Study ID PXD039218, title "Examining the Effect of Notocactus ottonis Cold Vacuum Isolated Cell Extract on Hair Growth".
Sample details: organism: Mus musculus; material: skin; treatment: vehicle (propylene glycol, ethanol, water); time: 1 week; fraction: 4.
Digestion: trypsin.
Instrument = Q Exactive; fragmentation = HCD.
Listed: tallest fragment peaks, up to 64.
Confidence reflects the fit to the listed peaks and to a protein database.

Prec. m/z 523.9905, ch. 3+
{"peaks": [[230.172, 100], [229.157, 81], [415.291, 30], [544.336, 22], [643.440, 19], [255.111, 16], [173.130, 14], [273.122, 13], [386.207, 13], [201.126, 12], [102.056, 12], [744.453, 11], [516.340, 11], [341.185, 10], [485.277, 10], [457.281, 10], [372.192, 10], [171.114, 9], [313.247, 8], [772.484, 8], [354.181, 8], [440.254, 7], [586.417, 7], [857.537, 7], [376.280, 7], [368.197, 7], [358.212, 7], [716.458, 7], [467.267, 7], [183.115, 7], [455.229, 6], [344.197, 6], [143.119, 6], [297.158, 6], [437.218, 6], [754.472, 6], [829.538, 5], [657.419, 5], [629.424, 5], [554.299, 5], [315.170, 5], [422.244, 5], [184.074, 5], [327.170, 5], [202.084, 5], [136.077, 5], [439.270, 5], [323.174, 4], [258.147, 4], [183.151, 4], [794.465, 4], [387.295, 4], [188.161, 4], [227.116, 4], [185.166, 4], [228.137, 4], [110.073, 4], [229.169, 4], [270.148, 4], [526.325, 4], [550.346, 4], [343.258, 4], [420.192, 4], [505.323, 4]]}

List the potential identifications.
LGGSAVISLEGK(+229.16)PL
Estimated confidence: near certain

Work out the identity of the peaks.
whole tag = 230.172, y2 = 229.157, internal-EGK(+229.16) = 544.336, y4 = 643.440, internal-GGSA = 273.122, b5 = 386.207, imm(E) = 102.056, b6 = 485.277, a6 = 457.281, b2 = 171.114, y5 = 772.484, y3 = 586.417, b5-18 = 368.197, a5 = 358.212, b6-18 = 467.267, a2 = 143.119, b4-18 = 297.158, y5-18 = 754.472, internal-LEGK(+229.16) = 657.419, b4 = 315.170, internal-GGS-18 = 184.074, internal-GGS = 202.084, internal-SAV = 258.147, b3 = 228.137, internal-EGK(+229.16)-18 = 526.325

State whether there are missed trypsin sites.
There are none.

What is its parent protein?
Cofilin-1 (Cfl1, P18760, Mus musculus), residues 153 to 166.